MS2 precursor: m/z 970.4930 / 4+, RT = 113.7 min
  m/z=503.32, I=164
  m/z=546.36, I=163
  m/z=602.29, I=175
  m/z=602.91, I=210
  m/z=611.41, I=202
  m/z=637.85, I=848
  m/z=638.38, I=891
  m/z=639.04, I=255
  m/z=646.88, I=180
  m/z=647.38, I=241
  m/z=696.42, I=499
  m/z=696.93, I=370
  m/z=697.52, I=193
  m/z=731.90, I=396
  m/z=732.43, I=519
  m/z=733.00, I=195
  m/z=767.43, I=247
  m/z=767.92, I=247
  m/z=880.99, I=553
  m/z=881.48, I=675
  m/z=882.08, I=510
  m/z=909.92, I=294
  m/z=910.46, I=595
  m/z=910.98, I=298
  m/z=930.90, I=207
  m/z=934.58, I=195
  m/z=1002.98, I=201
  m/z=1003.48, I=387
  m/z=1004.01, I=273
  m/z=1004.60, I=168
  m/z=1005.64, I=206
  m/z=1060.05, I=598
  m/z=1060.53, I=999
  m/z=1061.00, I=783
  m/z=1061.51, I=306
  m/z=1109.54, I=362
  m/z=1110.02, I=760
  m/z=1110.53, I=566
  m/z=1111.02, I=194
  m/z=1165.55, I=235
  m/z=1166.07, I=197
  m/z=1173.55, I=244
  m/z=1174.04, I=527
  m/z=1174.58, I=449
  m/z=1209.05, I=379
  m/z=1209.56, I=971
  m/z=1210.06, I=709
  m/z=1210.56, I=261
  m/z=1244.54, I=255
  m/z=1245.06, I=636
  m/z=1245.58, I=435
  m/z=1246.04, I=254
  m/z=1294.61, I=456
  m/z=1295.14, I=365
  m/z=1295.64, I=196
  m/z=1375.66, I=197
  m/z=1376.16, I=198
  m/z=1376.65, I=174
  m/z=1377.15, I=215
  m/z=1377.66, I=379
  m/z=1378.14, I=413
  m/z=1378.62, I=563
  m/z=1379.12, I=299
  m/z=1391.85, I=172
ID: (+304.21)-QISSTLADTAVAAQVNGEPYDLERPLETDSDLR
Confidence: 90%
PTMs: a TMTpro tag on the N-terminus
Formula: C159[13C]7H269N43[15N]2O61
Theoretical neutral mass: 3877.9506 Da
Mass error: -2.0 ppm
Intensity explained: 19%
From protein: Threonine--tRNA ligase, mitochondrial (TARS2, Q9BW92)
Assignments: y19^2 at 1110.02; y22^2 at 1245.06; y18^2 at 1060.05; y20^2 at 1174.04; y23^2 at 1294.61; y21^2 at 1209.05; y15^2 at 909.92; b7 at 1005.64; y17^2 at 1002.98; b6 at 934.58; b11 at 1391.85; b2 at 546.36

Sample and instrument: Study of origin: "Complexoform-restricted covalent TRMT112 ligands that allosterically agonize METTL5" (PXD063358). The biological material was derived from Homo sapiens. Digest: trypsin. The method of fragmentation was CID. MS2 resolution: low (0.5 m/z tolerance).